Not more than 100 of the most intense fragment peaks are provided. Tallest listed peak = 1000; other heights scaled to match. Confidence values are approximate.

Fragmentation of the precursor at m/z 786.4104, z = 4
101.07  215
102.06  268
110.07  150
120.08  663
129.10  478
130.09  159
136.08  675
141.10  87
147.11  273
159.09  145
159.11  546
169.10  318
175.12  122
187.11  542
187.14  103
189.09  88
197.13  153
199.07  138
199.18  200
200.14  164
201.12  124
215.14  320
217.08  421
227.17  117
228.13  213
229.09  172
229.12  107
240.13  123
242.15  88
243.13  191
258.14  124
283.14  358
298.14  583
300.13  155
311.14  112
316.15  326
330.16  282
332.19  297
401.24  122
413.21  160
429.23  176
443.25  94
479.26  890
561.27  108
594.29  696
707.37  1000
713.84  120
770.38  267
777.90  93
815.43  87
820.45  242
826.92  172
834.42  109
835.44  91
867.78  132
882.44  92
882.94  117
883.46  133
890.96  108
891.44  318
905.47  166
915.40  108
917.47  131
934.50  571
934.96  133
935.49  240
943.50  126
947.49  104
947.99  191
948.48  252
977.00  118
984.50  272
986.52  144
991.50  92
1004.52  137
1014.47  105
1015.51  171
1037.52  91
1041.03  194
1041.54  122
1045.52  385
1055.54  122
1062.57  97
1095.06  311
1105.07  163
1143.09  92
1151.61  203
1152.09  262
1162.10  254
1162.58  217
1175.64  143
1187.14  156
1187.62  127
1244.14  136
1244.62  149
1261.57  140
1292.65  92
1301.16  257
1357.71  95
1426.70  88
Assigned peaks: y1+ at 147.11, y3+ at 332.19, y4+ at 479.26, y4++ at 240.13, y5+ at 594.29, y6+ at 707.37, y7+ at 820.45, y8+ at 934.50, y9+ at 1062.57, y10+ at 1175.64, y16++ at 977.00, y17++ at 1045.52, y18++ at 1095.06, y19++ at 1151.61, y21++ at 1244.14, y22++ at 1301.16, y22+++ at 867.78, y23++ at 1357.71, y23+++ at 905.47, b2+ at 187.11, b3+ at 316.15, b4+ at 429.23, b17++ at 984.50, b18++ at 1041.03, b19++ at 1105.07, b20++ at 1162.10, y1-H2O+ at 129.10, y1-NH3+ at 130.09, y2-NH3+ at 258.14, y8-NH3+ at 917.47, y19-NH3++ at 1143.09, y22-NH3++ at 1292.65, b2-H2O+ at 169.10, b3-H2O+ at 298.14, a2+ at 159.11, a4+ at 401.24, internal-SE-CO at 189.09, internal-SE-H2O at 199.07, internal-II-CO at 199.18, internal-IN-CO at 200.14, internal-DL-CO at 201.12, internal-EI-CO at 215.14, internal-SE at 217.08, internal-II at 227.17, internal-IN at 228.13, internal-NN at 229.09, internal-DL at 229.12, internal-LQ at 242.15, internal-EI at 243.13, internal-NNA at 300.13, internal-SEI at 330.16, internal-INNA at 413.21, internal-SEII at 443.25, immonium Q at 101.07, immonium E at 102.06, immonium H at 110.07, immonium F at 120.08, immonium Y at 136.08
Putative IDs:
1. VSEIINNAIVHYRDDLDLQNLIDFGQK, 0.99
Formula: C139H220N38O45
Calculated mass: 3141.6095 Da
Precursor error: +1.0 ppm
Explained intensity: 72%
Cleavages seen: 18 of 26
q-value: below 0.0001
Protein: Tetraspanin-33 (Tspan33, Q8R3S2)

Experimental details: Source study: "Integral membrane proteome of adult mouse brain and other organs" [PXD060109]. The material is from Mus musculus. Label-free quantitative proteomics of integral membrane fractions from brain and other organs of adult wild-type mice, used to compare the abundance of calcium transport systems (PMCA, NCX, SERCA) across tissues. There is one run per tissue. The sample: genotype: wild type; material: kidney; extract: integral membrane fraction (carbonate-extracted); time: adult. The proteins underwent trypsin digestion.